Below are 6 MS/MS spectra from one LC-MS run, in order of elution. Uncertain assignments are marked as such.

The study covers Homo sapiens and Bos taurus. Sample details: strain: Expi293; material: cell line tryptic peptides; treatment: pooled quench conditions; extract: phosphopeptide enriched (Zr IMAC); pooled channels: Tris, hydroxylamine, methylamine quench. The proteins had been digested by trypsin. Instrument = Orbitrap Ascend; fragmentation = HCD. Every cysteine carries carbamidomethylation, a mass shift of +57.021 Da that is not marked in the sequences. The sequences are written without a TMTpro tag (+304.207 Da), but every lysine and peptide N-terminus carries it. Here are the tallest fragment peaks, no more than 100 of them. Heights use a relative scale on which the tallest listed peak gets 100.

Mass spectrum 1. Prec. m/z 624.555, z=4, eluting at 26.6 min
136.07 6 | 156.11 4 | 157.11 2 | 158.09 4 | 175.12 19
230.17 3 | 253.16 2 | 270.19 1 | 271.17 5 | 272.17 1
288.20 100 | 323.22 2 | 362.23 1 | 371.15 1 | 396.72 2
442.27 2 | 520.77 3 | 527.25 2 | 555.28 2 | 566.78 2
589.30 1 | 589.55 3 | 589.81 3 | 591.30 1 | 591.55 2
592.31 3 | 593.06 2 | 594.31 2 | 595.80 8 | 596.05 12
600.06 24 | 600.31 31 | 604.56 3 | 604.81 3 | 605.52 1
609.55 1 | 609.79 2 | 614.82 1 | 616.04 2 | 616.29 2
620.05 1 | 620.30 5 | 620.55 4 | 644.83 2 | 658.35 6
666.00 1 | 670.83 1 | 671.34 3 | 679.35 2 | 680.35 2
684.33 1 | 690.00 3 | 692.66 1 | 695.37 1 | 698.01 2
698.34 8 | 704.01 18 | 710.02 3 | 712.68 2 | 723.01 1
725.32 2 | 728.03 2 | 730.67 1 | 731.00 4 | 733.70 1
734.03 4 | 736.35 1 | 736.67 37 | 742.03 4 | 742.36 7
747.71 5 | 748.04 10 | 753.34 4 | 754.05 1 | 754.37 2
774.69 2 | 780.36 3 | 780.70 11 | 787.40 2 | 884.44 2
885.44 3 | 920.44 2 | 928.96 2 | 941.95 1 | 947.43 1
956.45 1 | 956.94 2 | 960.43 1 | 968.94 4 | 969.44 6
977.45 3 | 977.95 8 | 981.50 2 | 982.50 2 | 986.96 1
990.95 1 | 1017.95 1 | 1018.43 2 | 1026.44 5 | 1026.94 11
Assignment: GYSSNYRRS[Phospho]PERPTGDLR (0.85); else another sequence or form (0.15)
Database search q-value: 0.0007 | Observed mass: 2494.191 Da
Labelled peaks:
| m/z | ion |
|---|---|
| 175.12 | y1 |
| 288.20 | y2 |
| 658.35 | y6 |
| 520.77 | y9^2+ |
| 362.23 | b1 |
| 566.78 | b7^2+ |
| 644.83 | b8^2+ |
| 736.67 | b16^3+ |
| 157.11 | y1-H2O |
| 158.09 | y1-NH3 |
| 270.19 | y2-H2O |
| 271.17 | y2-NH3 |
| 555.28 | y10-H3PO4^2+ |
| 679.35 | b9-H3PO4^2+ |
| 600.06 | precursor-H3PO4^4+ |
| 620.05 | precursor-H2O^4+ |
| 620.30 | precursor-NH3^4+ |
| 371.15 | internal PTGD |
| 136.07 | imm(Y) |
| 600.31 | precursor-H3PO4^4+ 13C |
| 620.55 | precursor-NH3^4+ 13C |

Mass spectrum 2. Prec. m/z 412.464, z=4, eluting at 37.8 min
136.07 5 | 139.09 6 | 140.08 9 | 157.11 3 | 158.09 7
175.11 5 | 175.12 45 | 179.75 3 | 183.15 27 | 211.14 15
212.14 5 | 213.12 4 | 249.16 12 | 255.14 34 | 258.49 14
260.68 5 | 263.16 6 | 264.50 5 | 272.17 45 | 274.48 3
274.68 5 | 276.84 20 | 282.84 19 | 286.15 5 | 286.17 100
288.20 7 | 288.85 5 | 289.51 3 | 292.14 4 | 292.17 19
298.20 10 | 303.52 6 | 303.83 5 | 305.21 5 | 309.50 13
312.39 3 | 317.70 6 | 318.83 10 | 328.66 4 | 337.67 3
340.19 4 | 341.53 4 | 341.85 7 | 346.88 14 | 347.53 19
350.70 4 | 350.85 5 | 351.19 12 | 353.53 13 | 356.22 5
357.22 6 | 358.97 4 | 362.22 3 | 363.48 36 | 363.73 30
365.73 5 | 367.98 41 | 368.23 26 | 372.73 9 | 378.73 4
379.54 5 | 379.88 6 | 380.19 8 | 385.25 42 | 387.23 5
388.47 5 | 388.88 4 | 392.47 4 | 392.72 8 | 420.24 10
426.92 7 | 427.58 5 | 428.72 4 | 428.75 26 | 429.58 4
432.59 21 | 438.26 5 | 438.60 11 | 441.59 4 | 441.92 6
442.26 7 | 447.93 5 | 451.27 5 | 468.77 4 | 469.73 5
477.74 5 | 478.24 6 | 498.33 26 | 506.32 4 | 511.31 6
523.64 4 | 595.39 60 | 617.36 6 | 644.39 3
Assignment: S[Phospho]RSRT[Phospho]PLLPR (0.55); else SRS[Phospho]RT[Phospho]PLLPR (0.40)
Observed mass: 1645.827 Da
Labelled peaks, taking the likeliest candidate:
| m/z | ion |
|---|---|
| 175.12 | y1 |
| 272.17 | y2 |
| 385.25 | y3 |
| 498.33 | y4 |
| 595.39 | y5 |
| 298.20 | y5^2+ |
| 157.11 | y1-H2O |
| 158.09 | y1-NH3 |
| 255.14 | y2-NH3 |
| 368.23 | y3-NH3 |
| 380.19 | y6-NH3^2+ |
| 617.36 | b3-H3PO4 |
| 387.23 | b4-H3PO4^2+ |
| 477.74 | b5-H3PO4^2+ |
| 305.21 | cleaved tag |
| 478.24 | b5-H3PO4^2+ 13C |

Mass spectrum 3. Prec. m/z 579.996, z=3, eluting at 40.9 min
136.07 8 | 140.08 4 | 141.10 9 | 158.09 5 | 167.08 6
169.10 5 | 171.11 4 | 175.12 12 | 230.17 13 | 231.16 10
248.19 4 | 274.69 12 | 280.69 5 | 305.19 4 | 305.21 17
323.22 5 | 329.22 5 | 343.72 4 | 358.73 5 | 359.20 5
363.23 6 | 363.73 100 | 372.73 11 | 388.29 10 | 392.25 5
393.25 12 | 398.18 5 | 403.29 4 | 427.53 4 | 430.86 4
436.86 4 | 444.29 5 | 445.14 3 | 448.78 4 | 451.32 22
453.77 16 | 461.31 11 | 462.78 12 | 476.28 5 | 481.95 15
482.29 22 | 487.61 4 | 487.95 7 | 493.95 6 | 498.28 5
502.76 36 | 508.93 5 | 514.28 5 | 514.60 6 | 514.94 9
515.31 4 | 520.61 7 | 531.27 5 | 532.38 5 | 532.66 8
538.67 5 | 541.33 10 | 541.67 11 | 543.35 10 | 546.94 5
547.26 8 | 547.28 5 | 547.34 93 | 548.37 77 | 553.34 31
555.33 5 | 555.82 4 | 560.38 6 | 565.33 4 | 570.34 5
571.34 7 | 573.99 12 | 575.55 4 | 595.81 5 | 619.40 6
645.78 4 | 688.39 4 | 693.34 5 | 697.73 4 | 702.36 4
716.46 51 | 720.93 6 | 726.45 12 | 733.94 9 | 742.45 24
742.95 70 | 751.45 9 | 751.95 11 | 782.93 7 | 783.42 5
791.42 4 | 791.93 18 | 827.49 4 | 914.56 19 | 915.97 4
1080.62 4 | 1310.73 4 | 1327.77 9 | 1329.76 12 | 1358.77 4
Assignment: RVPS[Phospho]PTPAPK (0.99)
From protein: Serine/arginine repetitive matrix protein 2 (SRRM2, Q9UQ35) | Observed mass: 1736.966 Da
Labelled peaks:
| m/z | ion |
|---|---|
| 451.32 | y1 |
| 548.37 | y2 |
| 274.69 | y2^2+ |
| 619.40 | y3 |
| 716.46 | y4 |
| 358.73 | y4^2+ |
| 914.56 | y6 |
| 461.31 | b1 |
| 231.16 | b1^2+ |
| 560.38 | b2 |
| 280.69 | b2^2+ |
| 329.22 | b3^2+ |
| 595.81 | b8^2+ |
| 448.78 | y6-H2O^2+ |
| 1080.62 | y8-H3PO4 |
| 543.35 | b2-NH3 |
| 726.45 | b4-H3PO4 |
| 363.73 | b4-H3PO4^2+ |
| 462.78 | b6-H3PO4^2+ |
| 502.76 | b6-H2O^2+ |
| 532.38 | a2 |
| 547.34 | precursor-H3PO4^3+ |
| 573.99 | precursor-H2O^3+ |
| 141.10 | internal PA-CO |
| 169.10 | internal PA |
| 305.21 | cleaved tag |

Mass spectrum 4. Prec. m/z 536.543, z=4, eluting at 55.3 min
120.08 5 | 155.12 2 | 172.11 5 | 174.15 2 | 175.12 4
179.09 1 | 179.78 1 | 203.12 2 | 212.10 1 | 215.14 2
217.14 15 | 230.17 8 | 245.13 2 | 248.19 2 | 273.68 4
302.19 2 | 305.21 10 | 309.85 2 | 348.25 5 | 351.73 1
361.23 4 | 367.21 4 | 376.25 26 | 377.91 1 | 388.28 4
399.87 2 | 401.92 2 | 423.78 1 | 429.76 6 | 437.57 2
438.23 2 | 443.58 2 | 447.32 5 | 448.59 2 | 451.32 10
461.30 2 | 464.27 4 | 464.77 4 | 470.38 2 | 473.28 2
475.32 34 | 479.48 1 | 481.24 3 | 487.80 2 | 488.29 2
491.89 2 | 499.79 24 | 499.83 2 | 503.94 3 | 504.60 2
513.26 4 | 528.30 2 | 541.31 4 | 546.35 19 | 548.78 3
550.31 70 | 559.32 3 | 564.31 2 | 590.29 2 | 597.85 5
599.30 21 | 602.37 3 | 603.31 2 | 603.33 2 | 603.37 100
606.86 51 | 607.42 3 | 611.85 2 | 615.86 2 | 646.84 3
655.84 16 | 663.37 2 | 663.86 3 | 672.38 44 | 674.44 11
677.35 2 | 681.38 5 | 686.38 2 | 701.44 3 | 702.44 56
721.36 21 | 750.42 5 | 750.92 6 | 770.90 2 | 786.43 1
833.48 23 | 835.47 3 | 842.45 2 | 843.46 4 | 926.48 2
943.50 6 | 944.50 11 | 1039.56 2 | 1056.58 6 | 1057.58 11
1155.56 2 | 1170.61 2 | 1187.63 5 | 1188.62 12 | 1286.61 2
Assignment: AVAGVMITAS[Phospho]HNRK (0.99)
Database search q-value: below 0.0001 | Observed mass: 2142.143 Da
Labelled peaks:
| m/z | ion |
|---|---|
| 451.32 | y1 |
| 607.42 | y2 |
| 361.23 | y3^2+ |
| 429.76 | y4^2+ |
| 513.26 | y5^2+ |
| 548.78 | y6^2+ |
| 599.30 | y7^2+ |
| 399.87 | y7^3+ |
| 655.84 | y8^2+ |
| 437.57 | y8^3+ |
| 721.36 | y9^2+ |
| 481.24 | y9^3+ |
| 770.90 | y10^2+ |
| 376.25 | b1 |
| 475.32 | b2 |
| 546.35 | b3 |
| 603.37 | b4 |
| 702.44 | b5 |
| 833.48 | b6 |
| 464.27 | y5-H3PO4^2+ |
| 499.79 | y6-H3PO4^2+ |
| 550.31 | y7-H3PO4^2+ |
| 590.29 | y7-H2O^2+ |
| 606.86 | y8-H3PO4^2+ |
| 646.84 | y8-H2O^2+ |
| 672.38 | y9-H3PO4^2+ |
| 750.42 | y11-H3PO4^2+ |
| 835.47 | y13-H3PO4^2+ |
| 348.25 | a1 |
| 447.32 | a2 |
| 674.44 | a5 |
| 215.14 | internal IT |
| 217.14 | internal MI-CO |
| 245.13 | internal MI |
| 305.21 | cleaved tag |
| 464.77 | y5-H3PO4^2+ 13C |
| 750.92 | y11-H3PO4^2+ 13C |

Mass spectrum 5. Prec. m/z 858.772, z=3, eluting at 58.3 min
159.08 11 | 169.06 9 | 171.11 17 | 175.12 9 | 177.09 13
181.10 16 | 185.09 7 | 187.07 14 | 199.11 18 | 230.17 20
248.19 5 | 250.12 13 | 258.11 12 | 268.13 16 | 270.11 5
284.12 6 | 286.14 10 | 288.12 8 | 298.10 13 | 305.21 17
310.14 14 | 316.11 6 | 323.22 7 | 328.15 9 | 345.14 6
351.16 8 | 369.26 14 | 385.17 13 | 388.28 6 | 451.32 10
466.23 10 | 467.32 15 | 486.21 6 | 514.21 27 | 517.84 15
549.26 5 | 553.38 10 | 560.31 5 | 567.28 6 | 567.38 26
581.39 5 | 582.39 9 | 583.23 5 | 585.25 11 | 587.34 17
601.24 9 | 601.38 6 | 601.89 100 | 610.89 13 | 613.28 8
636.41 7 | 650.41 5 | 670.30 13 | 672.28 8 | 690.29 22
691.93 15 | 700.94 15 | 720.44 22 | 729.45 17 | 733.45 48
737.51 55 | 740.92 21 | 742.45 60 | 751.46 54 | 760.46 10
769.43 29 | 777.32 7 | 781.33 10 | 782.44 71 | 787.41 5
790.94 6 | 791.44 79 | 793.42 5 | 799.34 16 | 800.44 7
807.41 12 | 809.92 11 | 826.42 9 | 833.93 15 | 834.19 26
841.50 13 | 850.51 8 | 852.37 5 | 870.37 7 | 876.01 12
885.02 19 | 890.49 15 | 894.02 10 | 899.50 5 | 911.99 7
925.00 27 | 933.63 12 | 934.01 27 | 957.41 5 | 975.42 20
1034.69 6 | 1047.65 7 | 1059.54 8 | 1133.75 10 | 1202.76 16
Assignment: KPVTVS[Phospho]PTTPTSPTEGEAS (0.99)
From protein: Cytoplasmic dynein 1 light intermediate chain 1 (DYNC1LI1, Q9Y6G9) | Observed mass: 2573.294 Da
Labelled peaks:
| m/z | ion |
|---|---|
| 177.09 | y2 |
| 690.29 | y7 |
| 777.32 | y8 |
| 975.42 | y10 |
| 737.51 | b1 |
| 369.26 | b1^2+ |
| 933.63 | b3 |
| 467.32 | b3^2+ |
| 1034.69 | b4 |
| 517.84 | b4^2+ |
| 1133.75 | b5 |
| 567.38 | b5^2+ |
| 800.44 | b9^2+ |
| 899.50 | b11^2+ |
| 159.08 | y2-H2O |
| 288.12 | y3-H2O |
| 345.14 | y4-H2O |
| 672.28 | y7-H2O |
| 957.41 | y10-H2O |
| 1202.76 | b6-H3PO4 |
| 601.89 | b6-H3PO4^2+ |
| 650.41 | b7-H3PO4^2+ |
| 700.94 | b8-H3PO4^2+ |
| 740.92 | b8-H2O^2+ |
| 751.46 | b9-H3PO4^2+ |
| 791.44 | b9-H2O^2+ |
| 850.51 | b11-H3PO4^2+ |
| 890.49 | b11-H2O^2+ |
| 894.02 | b12-H3PO4^2+ |
| 934.01 | b12-H2O^2+ |
| 258.11 | internal GEA |
| 268.13 | internal PTS-H2O |
| 286.14 | internal PTS |
| 298.10 | internal EGE-H2O |
| 310.14 | internal PTE-H2O |
| 316.11 | internal EGE |
| 328.15 | internal PTE |
| 385.17 | internal PTEG |
| 514.21 | internal PTEGE |
| 585.25 | internal PTEGEA |
| 613.28 | internal PTSPTE |
| 305.21 | cleaved tag |

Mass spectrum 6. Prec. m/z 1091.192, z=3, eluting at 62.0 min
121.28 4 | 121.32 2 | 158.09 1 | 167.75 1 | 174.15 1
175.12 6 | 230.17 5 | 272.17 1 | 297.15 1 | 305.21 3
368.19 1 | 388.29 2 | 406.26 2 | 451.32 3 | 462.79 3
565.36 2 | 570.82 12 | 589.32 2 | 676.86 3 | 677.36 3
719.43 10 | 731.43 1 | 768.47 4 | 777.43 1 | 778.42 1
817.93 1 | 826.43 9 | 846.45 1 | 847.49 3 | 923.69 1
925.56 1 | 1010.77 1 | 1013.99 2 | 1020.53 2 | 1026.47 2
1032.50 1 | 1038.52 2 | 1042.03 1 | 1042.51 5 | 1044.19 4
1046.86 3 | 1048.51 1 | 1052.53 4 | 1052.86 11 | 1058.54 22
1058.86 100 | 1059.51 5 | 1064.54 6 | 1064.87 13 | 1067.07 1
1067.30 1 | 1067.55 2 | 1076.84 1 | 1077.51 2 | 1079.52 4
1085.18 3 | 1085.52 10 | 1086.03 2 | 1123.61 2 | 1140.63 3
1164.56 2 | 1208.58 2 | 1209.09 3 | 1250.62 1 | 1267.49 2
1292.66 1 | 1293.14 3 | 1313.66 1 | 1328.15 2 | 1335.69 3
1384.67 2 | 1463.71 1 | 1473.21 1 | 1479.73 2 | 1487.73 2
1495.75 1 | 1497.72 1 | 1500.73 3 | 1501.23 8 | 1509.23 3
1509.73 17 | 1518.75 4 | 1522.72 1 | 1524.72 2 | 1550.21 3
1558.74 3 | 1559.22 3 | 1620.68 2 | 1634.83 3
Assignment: TNSGIS[Phospho]SASGGSTEPTTPDSERPAQALLR (0.80); else TNS[Phospho]GISSASGGSTEPTTPDSERPAQALLR (0.05); else TNSGISS[Phospho]ASGGSTEPTTPDSERPAQALLR (0.05)
Observed mass: 3270.554 Da
Labelled peaks, taking the likeliest candidate:
| m/z | ion |
|---|---|
| 175.12 | y1 |
| 768.47 | y7 |
| 462.79 | y8^2+ |
| 1140.63 | y10 |
| 570.82 | y10^2+ |
| 676.86 | y12^2+ |
| 826.43 | y15^2+ |
| 1164.56 | y23^2+ |
| 406.26 | b1 |
| 777.43 | b5 |
| 1620.68 | b14 |
| 158.09 | y1-NH3 |
| 1123.61 | y10-NH3 |
| 1335.69 | y12-NH3 |
| 1634.83 | y15-NH3 |
| 1384.67 | y28-H3PO4^2+ |
| 589.32 | b3-H2O |
| 846.45 | b6-H3PO4 |
| 1522.72 | b14-H3PO4 |
| 1058.54 | precursor-H3PO4^3+ |
| 1085.18 | precursor-H2O^3+ |
| 1085.52 | precursor-NH3^3+ |
| 297.15 | internal PAQ |
| 368.19 | internal PAQA |
| 305.21 | cleaved tag |
| 677.36 | y12^2+ 13C |